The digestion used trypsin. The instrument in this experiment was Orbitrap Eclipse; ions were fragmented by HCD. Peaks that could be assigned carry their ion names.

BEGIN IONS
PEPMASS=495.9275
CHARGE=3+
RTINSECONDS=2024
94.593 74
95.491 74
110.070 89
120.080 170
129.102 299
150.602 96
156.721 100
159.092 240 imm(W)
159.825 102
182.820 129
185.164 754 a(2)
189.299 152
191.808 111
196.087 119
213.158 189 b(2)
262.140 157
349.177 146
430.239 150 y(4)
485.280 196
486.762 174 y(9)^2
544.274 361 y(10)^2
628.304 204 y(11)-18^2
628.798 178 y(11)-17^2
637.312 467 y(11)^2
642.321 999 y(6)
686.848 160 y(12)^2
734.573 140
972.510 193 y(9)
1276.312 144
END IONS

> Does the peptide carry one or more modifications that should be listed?
None.

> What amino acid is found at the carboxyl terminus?
Arginine (R).

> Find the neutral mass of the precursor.
The expression (m/z − 1.00728) × 3 evaluates to 1484.761 Da.

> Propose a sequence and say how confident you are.
LVWDTTKPDGTPR
Conf.: 99%
Other candidates: none

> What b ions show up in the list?
b2.